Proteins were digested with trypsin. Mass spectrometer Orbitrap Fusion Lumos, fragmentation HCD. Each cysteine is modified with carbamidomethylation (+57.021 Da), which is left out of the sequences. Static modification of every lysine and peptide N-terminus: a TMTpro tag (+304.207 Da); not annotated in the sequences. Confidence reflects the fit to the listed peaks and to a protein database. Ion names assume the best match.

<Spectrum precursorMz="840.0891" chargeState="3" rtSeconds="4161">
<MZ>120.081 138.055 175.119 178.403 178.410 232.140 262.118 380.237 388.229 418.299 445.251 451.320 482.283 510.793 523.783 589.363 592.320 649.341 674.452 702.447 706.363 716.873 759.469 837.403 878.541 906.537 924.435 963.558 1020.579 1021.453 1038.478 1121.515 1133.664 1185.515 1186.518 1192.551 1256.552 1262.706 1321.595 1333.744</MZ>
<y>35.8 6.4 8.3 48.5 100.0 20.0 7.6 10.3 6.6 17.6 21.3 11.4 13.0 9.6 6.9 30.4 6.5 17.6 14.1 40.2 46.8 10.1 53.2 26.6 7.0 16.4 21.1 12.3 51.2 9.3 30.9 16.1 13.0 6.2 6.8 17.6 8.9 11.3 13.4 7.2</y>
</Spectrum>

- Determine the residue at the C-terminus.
  That is arginine (R).

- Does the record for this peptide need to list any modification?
  Yes, it carries oxidation on M13.

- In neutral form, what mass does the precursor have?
  With 1.00728 as the proton mass, (m/z − 1.00728) × 3 = 2517.245 Da.

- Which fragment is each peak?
  175.12 y1; 232.14 y2; 388.23 y4; 445.25 y5; 592.32 y6; 649.34 y7; 706.36 y8; 837.40 y9; 924.44 y10; 1038.48 y11; 1185.52 y12; 1256.55 y13; 418.30 b1; 589.36 b4; 702.45 b5; 759.47 b6; 906.54 b7; 963.56 b8; 1020.58 b9; 1133.66 b10; 1262.71 b11; 1333.74 b12; 1021.45 y11-NH3; 1121.52 y12-CH4SO; 1192.55 y13-CH4SO; 1321.60 y14-CH4SO; 674.45 a5; 878.54 a7; 262.12 int. GFG; 120.08 Imm-F; 1186.52 y12 iso1

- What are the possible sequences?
  IGGGIGFGGLEAM[Oxidation]NSMGGFGGVGR
ID confidence: 99%
Could also be: none found

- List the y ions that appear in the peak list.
  y1, y2, y4, y5, y6, y7, y8, y9, y10, y11, y12 and y13.